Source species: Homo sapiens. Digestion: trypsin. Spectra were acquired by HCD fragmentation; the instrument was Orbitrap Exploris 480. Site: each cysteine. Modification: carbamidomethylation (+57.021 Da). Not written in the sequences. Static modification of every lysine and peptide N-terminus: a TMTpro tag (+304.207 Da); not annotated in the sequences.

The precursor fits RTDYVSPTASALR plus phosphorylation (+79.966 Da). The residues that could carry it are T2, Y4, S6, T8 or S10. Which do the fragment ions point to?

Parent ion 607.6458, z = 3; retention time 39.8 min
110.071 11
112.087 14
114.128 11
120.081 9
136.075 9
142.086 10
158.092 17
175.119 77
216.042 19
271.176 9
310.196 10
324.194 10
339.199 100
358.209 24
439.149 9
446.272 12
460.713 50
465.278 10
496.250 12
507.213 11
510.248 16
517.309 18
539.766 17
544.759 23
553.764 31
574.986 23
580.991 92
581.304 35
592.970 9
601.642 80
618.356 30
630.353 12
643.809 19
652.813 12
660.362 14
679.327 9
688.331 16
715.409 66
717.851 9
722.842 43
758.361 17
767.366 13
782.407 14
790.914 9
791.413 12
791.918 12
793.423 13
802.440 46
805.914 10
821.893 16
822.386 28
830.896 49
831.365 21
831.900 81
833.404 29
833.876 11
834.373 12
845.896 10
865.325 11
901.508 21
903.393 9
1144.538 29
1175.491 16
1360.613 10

The modification lies on Y4, hence RTDY(ph)VSPTASALR. A fit to b_3++ at 339.199 and y_10 at 1144.538 is obtained with Y4 and not with T2. Checked against b_4++ at 460.713, y_8 at 802.440 and y_9 at 901.508: Y4 fits, no fit for S6. Localization to Y4 is in line with b_4++ at 460.713, y_7 at 715.409 and y_8 at 802.440; localization to T8 is not.

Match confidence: 0.99
Ion assignments: 112.087: immonium R-NH3 | 136.075: immonium Y | 158.092: y_1-NH3 | 175.119: y_1 | 216.042: immonium Y(ph) | 271.176: y_2-NH3 | 339.199: b_3++ | 358.209: y_7++ | 446.272: y_4 | 460.713: b_4++ | 510.248: b_5++ | 517.309: y_5 | 544.759: b_6-H2O++ | 553.764: b_6++ | 574.986: prec-H3PO4+++ | 601.642: prec-H2O+++ | 618.356: y_6 | 643.809: b_8-H2O++ | 652.813: b_8++ | 660.362: b_3-NH3 | 679.327: b_9-H2O++ | 688.331: b_9++ | 715.409: y_7 | 722.842: b_10-H2O++ | 758.361: b_11-H2O++ | 767.366: b_11++ | 802.440: y_8 | 901.508: y_9 | 903.393: b_4-NH3 | 1144.538: y_10 | 1360.613: y_12